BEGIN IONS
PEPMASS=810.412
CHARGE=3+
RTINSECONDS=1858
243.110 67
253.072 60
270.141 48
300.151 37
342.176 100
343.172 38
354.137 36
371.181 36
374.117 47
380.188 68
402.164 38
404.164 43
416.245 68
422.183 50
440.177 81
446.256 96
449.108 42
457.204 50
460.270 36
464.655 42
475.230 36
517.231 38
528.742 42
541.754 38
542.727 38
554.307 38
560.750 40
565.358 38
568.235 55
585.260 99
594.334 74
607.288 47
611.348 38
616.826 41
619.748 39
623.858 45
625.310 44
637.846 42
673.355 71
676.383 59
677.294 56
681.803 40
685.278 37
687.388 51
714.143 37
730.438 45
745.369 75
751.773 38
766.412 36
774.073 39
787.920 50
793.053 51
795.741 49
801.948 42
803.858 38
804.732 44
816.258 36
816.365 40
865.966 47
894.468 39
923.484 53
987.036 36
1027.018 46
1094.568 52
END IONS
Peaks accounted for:
  243.11 b2
  342.18 b3
  416.25 y8²⁺
  440.18 b4-NH3
  446.26 y4
  457.20 b4
  568.24 b5-NH3
  585.26 b5
  594.33 y12²⁺
  637.85 y13²⁺
  687.39 y14²⁺
  730.44 y7
  804.73 parent-NH3³⁺
  865.97 y18²⁺
  894.47 y19²⁺
  987.04 y21²⁺
Shortlist:
* NQVDQGGGSNVVSGIGETVGKLGEK | 0.99
Calculated mass: 2428.2194 Da; Explained intensity: 32%; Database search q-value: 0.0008; Protein match: Seed biotin-containing protein SBP65 (LOC101504303, A0A1S2XET4); Species: Cicer arietinum; Precursor neutral mass: 2428.214 Da; Termini: one end was not made by the enzyme

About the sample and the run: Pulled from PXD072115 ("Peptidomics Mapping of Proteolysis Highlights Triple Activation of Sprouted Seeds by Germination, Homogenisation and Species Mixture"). Instrument used: timsTOF Pro.